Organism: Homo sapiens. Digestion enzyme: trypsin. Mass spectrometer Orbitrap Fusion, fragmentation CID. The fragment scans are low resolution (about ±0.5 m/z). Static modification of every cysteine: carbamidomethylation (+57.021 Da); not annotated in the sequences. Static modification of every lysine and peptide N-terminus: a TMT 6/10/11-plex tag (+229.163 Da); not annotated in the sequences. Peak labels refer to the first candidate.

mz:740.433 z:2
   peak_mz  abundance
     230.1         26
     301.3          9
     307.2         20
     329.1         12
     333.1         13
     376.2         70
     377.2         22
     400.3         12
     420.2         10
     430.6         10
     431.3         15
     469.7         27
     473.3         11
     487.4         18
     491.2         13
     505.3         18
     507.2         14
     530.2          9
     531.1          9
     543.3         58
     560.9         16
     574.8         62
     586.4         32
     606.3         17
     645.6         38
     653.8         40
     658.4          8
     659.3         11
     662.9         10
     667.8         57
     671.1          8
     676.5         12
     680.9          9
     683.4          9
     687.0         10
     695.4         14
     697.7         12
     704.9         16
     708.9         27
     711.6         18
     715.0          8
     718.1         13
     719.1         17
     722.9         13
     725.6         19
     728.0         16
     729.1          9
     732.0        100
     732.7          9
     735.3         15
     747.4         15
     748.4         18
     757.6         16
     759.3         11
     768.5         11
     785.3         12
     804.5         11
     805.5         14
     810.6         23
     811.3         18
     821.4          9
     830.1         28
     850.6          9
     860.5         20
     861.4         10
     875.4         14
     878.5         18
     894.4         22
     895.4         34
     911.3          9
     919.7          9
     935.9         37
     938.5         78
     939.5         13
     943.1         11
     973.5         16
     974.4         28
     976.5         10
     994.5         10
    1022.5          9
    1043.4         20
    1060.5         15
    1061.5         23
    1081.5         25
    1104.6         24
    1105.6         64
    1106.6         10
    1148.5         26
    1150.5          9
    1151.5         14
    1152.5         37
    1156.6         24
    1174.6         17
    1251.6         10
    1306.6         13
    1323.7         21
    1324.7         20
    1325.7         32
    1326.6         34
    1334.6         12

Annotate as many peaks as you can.
376.2 [y1 +K], 491.2 [y2 +D], 676.5 [y4 +NA], 747.4 [y5 +A], 894.4 [y6 +F], 1151.5 [y9 +ASV], 329.1 [b1 +V], 400.3 [b2 +A], 487.4 [b3 +S], 586.4 [b4 +V], 804.5 [b6 +FA], 1104.6 [b9 +NAD], 301.3 [a1], 377.2 [y1 iso1]

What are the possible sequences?
1. VASVFANADK - 0.99

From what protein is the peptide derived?
Protein polybromo-1 (PBRM1, Q86U86), residues 1097 to 1106.